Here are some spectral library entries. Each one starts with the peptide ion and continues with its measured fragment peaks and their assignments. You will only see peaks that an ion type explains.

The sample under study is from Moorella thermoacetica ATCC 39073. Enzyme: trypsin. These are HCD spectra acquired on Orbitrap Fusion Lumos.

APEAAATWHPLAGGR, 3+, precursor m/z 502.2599
picco 110.072 int. 163 "immonium H", picco 141.102 int. 192 "a2", picco 158.093 int. 35 "y1-NH3", picco 159.092 int. 67 "immonium W", picco 169.097 int. 138 "b2", picco 175.119 int. 178 "y1",
picco 285.672 int. 97 "y6^2", picco 289.163 int. 119 "y3", picco 298.140 int. 154 "b3", picco 354.205 int. 90 "y7^2", picco 360.200 int. 120 "y4", picco 369.178 int. 58 "b4",
picco 447.240 int. 42 "y8^2", picco 473.291 int. 63 "y5", picco 478.582 int. 66 "y14^3", picco 497.767 int. 52 "y9^2", picco 568.805 int. 56 "y11^2", picco 570.336 int. 999 "y6",
picco 604.320 int. 195 "y12^2", picco 659.837 int. 38 "y13-H2O^2", picco 660.339 int. 72 "y13-NH3^2", picco 668.845 int. 54 "y13^2", picco 707.395 int. 222 "y7", picco 893.478 int. 101 "y8",
picco 994.525 int. 69 "y9", picco 1065.556 int. 36 "y10"
Probability: 0.99

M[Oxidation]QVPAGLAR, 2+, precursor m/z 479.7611
picco 158.093 int. 39 "y1-NH3", picco 175.119 int. 232 "y1", picco 212.103 int. 51 "b2-CH4SO", picco 259.075 int. 97 "b2-NH3", picco 276.102 int. 230 "b2", picco 292.680 int. 63 "y6^2",
picco 311.172 int. 117 "b3-CH4SO", picco 375.170 int. 151 "b3", picco 416.263 int. 47 "y4", picco 487.297 int. 51 "y5", picco 567.325 int. 67 "y6-NH3", picco 584.352 int. 999 "y6",
picco 683.422 int. 202 "y7", picco 794.455 int. 45 "y8-NH3", picco 811.473 int. 37 "y8"
Probability: 0.99

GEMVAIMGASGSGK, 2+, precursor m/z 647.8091
picco 129.102 int. 240 "y1-H2O", picco 130.086 int. 112 "y1-NH3", picco 147.113 int. 129 "y1", picco 159.077 int. 475 "a2", picco 187.071 int. 298 "b2", picco 187.108 int. 112 "y2-NH3",
picco 204.134 int. 136 "y2", picco 318.112 int. 448 "b3", picco 348.188 int. 144 "y4", picco 417.178 int. 87 "b4", picco 435.221 int. 270 "y5", picco 488.219 int. 92 "b5",
picco 563.279 int. 643 "y7", picco 694.320 int. 747 "y8", picco 807.403 int. 488 "y9", picco 878.440 int. 999 "y10", picco 977.506 int. 296 "y11"
Probability: 0.99